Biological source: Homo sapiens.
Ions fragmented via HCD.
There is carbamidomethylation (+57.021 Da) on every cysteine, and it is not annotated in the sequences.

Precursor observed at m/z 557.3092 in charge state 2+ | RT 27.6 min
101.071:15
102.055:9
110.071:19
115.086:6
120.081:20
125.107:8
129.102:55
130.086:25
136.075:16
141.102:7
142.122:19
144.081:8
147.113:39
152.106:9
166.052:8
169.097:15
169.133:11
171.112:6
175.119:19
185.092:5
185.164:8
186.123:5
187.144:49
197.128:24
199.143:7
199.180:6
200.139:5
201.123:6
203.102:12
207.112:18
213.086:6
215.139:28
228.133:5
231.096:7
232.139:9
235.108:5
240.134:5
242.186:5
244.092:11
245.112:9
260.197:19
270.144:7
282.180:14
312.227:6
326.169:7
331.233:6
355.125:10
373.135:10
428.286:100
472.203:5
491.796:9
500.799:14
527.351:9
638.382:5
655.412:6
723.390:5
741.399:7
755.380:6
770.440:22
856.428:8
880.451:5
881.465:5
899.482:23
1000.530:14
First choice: LTEDQVPALK
Chance of being right: 0.99
Mods: none | Backbone bonds with an ion: 9 of 9 | Organism: Homo sapiens | Stretches of unproven order: none
Interpreted peaks: y_4 (428.286), y_1-18 (129.102), a_2 (187.144), y_1 (147.113), b_2 (215.139), y_1-17 (130.086), b_2-18 (197.128), y_8 (899.482), y_7 (770.440), y_2 (260.197), int PA (169.097), Imm-Q (101.071), y_9 (1000.530), int PAL (282.180), int TE-28 (203.102), int DQ (244.092), int EDQ-18 (355.125), int EDQ (373.135), y_5 (527.351), Imm-E (102.055), int TE (231.096), b_3-18 (326.169), int PA-28 (141.102), y_6 (655.412), int TE-18 (213.086), y_3 (331.233), y_2-18 (242.186), y_6-17 (638.382), int EDQV (472.203), int QV (228.133), y_8-18 (881.465), int QV-28 (200.139)